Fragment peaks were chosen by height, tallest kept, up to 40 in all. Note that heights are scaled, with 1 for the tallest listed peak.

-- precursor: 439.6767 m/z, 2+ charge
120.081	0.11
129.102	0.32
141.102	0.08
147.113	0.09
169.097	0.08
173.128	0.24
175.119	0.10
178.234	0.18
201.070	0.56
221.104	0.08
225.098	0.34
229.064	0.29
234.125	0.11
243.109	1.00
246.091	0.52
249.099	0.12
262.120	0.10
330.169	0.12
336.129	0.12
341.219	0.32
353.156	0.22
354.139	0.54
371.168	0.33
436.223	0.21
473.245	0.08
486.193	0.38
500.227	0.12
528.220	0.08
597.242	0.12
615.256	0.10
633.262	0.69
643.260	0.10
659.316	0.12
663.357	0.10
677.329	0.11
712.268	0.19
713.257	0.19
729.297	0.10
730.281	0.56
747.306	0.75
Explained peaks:
ion	m/z
y2	243.109
y3	371.168
y4	486.193
y5	633.262
y6	747.306
b2	246.091
y2-H2O	225.098
y3-H2O	353.156
y3-NH3	354.139
y5-H2O	615.256
y6-H2O	729.297
y6-NH3	730.281
b2-NH3	229.064
int NF-CO	234.125
int NF	262.120
int FDQH	528.220
imm. F	120.081
Proposed sequence: MNFDQHS (0.99)
Mods: none | Molecular formula: C36H51N11O13S | Calculated mass: 877.3389 Da | Share of listed intensity explained: 62% | Cleavages seen: 5 of 6 | Protein match: Ferritin light chain (Fer2LCH, A0A7E5WUT2) | Protein positions: 120-126 | Taxon: Trichoplusia ni | Measured neutral mass: 877.339 Da

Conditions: Organisms in this study: Spodoptera frugiperda and Trichoplusia ni. The sample: strain: High Five; material: cells; extract: tryptic peptides, high pH reversed-phase prefractionated; method: MaxQuant Andromeda peak list, HCD FTMS. The peptides result from digestion with trypsin. The software merged each recognised isotope cluster into one peak at charge 1.